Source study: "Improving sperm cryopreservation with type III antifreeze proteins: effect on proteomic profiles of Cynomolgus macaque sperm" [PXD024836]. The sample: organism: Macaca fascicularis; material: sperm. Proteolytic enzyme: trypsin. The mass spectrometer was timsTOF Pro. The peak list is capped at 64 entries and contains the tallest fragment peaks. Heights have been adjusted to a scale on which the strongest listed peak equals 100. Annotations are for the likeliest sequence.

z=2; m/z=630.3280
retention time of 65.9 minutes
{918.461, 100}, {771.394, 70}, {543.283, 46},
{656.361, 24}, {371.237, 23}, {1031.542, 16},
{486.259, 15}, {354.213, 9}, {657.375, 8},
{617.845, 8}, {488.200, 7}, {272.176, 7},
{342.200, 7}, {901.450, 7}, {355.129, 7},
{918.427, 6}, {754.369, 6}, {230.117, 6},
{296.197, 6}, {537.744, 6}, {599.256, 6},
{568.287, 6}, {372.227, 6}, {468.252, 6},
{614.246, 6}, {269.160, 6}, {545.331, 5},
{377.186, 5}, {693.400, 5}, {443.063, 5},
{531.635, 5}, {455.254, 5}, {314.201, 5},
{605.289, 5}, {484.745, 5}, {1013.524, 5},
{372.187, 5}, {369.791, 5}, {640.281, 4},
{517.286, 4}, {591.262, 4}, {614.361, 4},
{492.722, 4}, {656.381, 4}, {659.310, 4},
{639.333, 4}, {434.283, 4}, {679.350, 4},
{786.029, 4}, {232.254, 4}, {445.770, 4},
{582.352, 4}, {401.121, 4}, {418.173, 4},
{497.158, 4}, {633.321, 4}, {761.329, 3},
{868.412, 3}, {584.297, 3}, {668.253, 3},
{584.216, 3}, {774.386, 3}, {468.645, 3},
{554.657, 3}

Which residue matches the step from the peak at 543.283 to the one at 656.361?
The gap equals 113.078 and corresponds to leucine or isoleucine (L/I), which has a residue mass of 113.084.

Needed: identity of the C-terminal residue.
Arginine [R].

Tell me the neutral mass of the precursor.
In daltons, 1258.641, from (m/z − 1.00728) × 2.

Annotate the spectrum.
371.237 = y3, 486.259 = y4, 543.283 = y5, 656.361 = y6, 771.394 = y7, 918.461 = y8, 1031.542 = y9, 342.200 = b3, 354.213 = y3-NH3, 468.252 = y4-H2O, 754.369 = y7-NH3, 1013.524 = y9-H2O

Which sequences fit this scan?
DLIFDLGDPVR 99%

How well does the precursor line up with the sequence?
theoretical_mz=630.3352; error=-11.3 ppm.